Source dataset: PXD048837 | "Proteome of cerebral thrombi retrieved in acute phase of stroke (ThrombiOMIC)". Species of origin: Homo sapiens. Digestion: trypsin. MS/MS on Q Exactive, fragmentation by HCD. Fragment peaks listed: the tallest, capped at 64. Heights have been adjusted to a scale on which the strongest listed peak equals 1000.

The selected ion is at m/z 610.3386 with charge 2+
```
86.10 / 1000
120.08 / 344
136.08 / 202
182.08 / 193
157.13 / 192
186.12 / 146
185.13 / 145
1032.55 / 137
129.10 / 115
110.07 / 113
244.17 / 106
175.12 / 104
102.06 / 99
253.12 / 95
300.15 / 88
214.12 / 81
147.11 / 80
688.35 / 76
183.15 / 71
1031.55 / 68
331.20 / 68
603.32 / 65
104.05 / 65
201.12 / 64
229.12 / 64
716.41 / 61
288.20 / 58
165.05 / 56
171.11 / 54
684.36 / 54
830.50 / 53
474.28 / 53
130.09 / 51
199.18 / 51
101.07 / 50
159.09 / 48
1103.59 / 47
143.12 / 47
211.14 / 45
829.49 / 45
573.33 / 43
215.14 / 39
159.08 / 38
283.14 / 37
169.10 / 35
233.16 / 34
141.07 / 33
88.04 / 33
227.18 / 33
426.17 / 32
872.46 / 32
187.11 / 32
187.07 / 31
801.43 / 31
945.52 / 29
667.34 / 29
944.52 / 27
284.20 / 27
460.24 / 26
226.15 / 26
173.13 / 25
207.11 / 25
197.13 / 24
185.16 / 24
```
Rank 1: NVSLGNVLAVAY
Estimated confidence: medium, 65%
Also possible: none in contention
Measured neutral mass: 1218.663 Da
Fragment assignments: 86.10: immonium L/I, 136.08: immonium Y, 182.08: y1, 186.12: a2, 253.12: y2, 214.12: b2, 684.36: b7, 283.14: b3-H2O, 667.34: b7-NH3, 284.20: int(VLA)